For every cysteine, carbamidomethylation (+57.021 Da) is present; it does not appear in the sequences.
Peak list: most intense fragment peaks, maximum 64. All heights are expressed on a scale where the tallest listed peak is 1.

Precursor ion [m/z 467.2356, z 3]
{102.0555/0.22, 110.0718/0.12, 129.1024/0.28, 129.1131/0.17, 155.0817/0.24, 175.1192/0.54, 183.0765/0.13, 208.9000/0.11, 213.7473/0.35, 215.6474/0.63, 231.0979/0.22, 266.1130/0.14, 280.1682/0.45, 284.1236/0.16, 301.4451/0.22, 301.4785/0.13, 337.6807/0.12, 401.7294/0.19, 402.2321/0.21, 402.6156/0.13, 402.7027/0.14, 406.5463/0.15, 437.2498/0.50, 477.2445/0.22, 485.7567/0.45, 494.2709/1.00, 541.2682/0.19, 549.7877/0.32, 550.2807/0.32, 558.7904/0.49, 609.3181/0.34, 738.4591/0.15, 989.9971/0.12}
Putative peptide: (-17.03)-QATENAKDEVRR
Confidence: 99%
Modifications: cyclisation to pyroglutamate on the N-terminus
Molecular formula: C56H94N20O22
Calculated mass: 1398.6852 Da
Mass error: -0.1 ppm
Bond coverage: 9 of 11
Residues the ladder does not order: Q1-A2, V10-R11
Peaks accounted for: 102.0555 = imm E; 129.1131 = imm R; 155.0817 = a2; 175.1192 = y1; 183.0765 = b2; 215.6474 = y3^2+; 231.0979 = TE internal; 266.1130 = b3-18; 280.1682 = y4^2+; 284.1236 = b3; 337.6807 = y5^2+; 401.7294 = y6^2+; 406.5463 = y10^3+; 437.2498 = y7^2+; 485.7567 = y8-17^2+; 494.2709 = y8^2+; 549.7877 = y9-18^2+; 550.2807 = y9-17^2+; 558.7904 = y9^2+; 609.3181 = y10^2+

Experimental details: Material from Sus scrofa domesticus was analysed. The enzyme used for digestion was trypsin. Acquired on Q Exactive HF with HCD.